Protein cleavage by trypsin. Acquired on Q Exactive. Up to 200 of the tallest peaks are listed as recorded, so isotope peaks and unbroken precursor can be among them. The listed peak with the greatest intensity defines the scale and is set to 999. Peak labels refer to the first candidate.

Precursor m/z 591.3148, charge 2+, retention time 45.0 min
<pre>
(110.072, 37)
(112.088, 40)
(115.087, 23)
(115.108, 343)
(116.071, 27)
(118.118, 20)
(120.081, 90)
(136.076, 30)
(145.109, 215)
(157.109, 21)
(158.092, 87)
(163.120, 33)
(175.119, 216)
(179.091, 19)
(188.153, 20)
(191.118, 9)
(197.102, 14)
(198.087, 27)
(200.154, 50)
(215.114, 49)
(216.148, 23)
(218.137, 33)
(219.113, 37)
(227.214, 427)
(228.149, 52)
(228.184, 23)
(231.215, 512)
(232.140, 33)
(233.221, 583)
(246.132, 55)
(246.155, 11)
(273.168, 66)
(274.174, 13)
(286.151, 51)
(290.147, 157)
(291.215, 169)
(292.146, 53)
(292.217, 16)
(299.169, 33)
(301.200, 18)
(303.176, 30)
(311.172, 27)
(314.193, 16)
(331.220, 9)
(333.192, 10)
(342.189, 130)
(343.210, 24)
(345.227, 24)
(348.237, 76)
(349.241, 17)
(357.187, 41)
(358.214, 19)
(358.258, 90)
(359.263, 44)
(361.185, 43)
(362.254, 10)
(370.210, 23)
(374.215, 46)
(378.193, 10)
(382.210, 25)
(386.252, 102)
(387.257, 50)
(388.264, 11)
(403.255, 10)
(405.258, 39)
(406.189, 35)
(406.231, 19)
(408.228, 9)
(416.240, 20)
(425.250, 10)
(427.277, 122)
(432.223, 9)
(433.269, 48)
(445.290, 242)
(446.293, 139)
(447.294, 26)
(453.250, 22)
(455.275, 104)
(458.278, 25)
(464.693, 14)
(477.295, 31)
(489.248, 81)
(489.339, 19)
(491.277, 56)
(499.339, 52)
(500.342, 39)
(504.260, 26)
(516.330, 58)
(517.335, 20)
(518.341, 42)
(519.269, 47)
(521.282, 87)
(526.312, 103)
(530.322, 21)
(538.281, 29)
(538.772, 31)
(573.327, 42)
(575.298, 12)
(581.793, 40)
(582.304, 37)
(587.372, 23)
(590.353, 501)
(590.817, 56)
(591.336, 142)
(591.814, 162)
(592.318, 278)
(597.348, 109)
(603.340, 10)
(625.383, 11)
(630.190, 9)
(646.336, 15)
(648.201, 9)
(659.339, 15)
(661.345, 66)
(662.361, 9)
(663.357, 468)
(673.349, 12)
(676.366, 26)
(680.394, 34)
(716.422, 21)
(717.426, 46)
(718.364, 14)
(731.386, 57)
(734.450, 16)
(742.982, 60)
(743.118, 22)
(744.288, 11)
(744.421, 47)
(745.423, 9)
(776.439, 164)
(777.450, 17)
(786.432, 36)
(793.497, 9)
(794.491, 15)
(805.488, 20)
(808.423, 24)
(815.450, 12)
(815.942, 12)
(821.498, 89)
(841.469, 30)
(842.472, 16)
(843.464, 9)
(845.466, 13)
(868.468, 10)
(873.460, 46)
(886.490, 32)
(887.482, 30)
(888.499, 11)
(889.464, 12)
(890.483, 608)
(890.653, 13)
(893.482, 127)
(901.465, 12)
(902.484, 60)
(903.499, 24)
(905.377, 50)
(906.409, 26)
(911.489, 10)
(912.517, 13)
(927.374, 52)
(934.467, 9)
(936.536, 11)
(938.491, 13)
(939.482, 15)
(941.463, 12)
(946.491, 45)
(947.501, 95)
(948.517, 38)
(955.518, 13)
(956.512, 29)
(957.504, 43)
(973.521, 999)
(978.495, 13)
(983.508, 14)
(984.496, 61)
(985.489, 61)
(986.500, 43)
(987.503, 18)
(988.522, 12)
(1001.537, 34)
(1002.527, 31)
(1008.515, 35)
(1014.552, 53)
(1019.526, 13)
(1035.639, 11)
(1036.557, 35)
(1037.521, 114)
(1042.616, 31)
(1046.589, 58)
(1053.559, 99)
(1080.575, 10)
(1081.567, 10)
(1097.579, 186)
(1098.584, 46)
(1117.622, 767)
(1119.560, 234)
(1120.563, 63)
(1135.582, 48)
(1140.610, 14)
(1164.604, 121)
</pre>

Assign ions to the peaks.
Imm-R-NH3 = 112.09 | reporter ion = 115.11 | Imm-F = 120.08 | tag ion = 145.11 | y1-H2O = 157.11 | y1-NH3 = 158.09 | y1 = 175.12 | y2-NH3 = 215.11 | y2 = 232.14 | y3-NH3 = 286.15 | internal AAF = 290.15 | b1 = 292.15 | internal NIA = 299.17 | y3 = 303.18 | b2-CH4SO = 342.19 | y4-NH3 = 357.19 | internal AAFA = 361.19 | internal NIAA = 370.21 | y4 = 374.22 | a2 = 378.19 | b2 = 406.19 | b3-CH4SO = 455.28 | a3 = 491.28 | y5-NH3 = 504.26 | b3 = 519.27 | y5 = 521.28 | b4-CH4SO = 526.31 | y6-NH3 = 575.30 | p-H2O++ = 582.30 | b5-CH4SO = 597.35 | y7-NH3 = 646.34 | b5 = 661.35 | y7 = 663.36 | y8 = 776.44 | b7-CH4SO = 815.45 | y9-NH3 = 873.46 | b8-CH4SO = 886.49 | y9 = 890.48

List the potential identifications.
(+144.10)-M(+15.99)NIAAFAAGR
Confidence: 0.99

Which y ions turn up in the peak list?
y1, y2, y3, y4, y5, y7, y8 and y9.